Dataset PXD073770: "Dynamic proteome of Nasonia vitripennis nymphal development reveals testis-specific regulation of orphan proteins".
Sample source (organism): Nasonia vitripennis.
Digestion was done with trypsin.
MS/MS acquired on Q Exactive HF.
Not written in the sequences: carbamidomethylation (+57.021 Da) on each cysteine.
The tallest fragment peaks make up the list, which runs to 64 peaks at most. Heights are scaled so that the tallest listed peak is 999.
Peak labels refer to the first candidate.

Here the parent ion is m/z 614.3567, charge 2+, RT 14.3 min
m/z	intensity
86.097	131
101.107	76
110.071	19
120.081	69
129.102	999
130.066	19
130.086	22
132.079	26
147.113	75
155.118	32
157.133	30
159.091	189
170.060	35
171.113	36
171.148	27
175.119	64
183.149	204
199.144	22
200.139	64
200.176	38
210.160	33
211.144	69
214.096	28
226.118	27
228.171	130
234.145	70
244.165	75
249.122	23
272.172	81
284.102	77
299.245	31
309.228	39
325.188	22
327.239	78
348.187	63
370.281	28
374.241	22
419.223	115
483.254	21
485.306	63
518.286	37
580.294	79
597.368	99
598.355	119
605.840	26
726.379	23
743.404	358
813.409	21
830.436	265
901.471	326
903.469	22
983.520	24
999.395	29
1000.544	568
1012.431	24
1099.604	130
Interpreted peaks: y1 (147.113); y2 (234.145); y3 (348.187); y4 (419.223); y7 (743.404); y8 (830.436); y9 (901.471); y10 (1000.544); y11 (1099.604); b2 (228.171); b3 (327.239); b5 (485.306); y1-H2O (129.102); y1-NH3 (130.086); y7-NH3 (726.379); y8-NH3 (813.409); y10-NH3 (983.520); b2-H2O (210.160); b2-NH3 (211.144); b3-H2O (309.228); a1 (101.107); a2 (200.176); a3 (299.245); parent-NH3(2+) (605.840); int VA (171.113); int VV-CO (171.148); int VV (199.144); int PQ (226.118); int PQV (325.188)
What it could be:
- KVVASPQVANSK (prob. 99%)
Mods: none
Chemical formula: C53H94N16O17
Calculated monoisotopic mass: 1226.6983 Da
Backbone bonds with an ion: 9 of 11
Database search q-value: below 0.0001
Precursor neutral mass: 1226.699 Da
Stretches of unproven order: P6-V8